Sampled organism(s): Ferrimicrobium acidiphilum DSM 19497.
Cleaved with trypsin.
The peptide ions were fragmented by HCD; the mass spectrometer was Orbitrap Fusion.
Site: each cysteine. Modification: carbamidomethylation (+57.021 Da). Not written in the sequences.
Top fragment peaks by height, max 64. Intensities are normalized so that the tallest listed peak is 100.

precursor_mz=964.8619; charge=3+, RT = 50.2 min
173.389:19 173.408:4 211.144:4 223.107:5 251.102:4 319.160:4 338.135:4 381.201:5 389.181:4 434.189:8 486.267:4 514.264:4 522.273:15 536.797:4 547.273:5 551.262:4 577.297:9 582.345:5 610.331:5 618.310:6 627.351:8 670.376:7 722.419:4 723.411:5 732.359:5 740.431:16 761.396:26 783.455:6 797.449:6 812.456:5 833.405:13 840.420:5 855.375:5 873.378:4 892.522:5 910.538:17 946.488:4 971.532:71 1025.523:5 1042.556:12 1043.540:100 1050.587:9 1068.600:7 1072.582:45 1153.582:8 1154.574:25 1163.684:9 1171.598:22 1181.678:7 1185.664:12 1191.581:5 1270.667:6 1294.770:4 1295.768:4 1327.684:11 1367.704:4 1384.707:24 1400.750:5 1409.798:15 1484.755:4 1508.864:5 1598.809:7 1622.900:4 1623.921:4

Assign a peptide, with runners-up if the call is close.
{"LGQSQLLGLGTILDVGGVQPLTNALN[Deamidated]DGK": "98%"}

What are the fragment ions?
internal PL 211.144 | y(3) 319.160 | y(4) 434.189 | a(5) 486.267 | b(5) 514.264 | y(10) 2+ 522.273 | y(5) 547.273 | y(11)-H2O 2+ 577.297 | b(6)-NH3 610.331 | y(6) 618.310 | b(6) 627.351 | b(7)-H2O 722.419 | b(7)-NH3 723.411 | y(7) 732.359 | b(7) 740.431 | b(8) 797.449 | y(8) 833.405 | b(9)-H2O 892.522 | b(9) 910.538 | y(9) 946.488 | y(10)-H2O 1025.523 | y(10) 1043.540 | b(11)-H2O 1050.587 | b(11) 1068.600 | y(11)-H2O 1153.582 | y(11)-NH3 1154.574 | b(12)-H2O 1163.684 | y(11) 1171.598 | b(12) 1181.678 | y(12) 1270.667 | b(13) 1294.770 | b(13) iso1 1295.768 | y(13) 1327.684 | y(14)-NH3 1367.704 | y(14) 1384.707 | b(14) 1409.798 | b(15) 1508.864 | y(16) 1598.809 | b(17) 1622.900